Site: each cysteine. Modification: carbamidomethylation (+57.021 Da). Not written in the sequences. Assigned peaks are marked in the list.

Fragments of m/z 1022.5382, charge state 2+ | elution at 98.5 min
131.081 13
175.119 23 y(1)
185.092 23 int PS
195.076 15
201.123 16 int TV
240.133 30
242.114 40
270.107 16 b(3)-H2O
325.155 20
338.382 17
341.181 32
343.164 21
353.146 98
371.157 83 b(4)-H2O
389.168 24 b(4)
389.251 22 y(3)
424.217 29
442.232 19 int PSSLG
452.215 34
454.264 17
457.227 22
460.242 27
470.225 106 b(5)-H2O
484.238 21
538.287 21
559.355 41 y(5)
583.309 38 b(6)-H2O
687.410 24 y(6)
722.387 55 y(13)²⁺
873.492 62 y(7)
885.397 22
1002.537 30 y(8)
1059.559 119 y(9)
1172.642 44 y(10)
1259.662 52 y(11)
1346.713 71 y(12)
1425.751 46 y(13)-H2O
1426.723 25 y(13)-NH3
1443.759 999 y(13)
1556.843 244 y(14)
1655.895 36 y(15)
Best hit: ETGTVLPSSLGEWQGLTLR
Conf.: very strong
Modified residues: none
Monoisotopic mass: 2043.0637 Da
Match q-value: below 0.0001
From protein: Omega secalin, putative (TGME49_231960, S8EZU9)
Organism: Toxoplasma gondii
Measured neutral mass: 2043.062 Da
Residues whose order the peaks leave open: E1-T4, G15-L16, T17-L18

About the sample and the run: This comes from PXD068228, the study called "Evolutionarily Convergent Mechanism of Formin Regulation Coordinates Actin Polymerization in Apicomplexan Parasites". The sample analysed here came from Toxoplasma gondii ME49. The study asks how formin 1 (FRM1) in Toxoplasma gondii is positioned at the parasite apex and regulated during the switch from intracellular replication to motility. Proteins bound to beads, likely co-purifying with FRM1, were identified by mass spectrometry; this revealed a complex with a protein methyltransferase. Sample conditions: strain: ME49; extract: in-gel tryptic digest. Cleavage enzyme: trypsin. The measurements were made on Orbitrap Eclipse.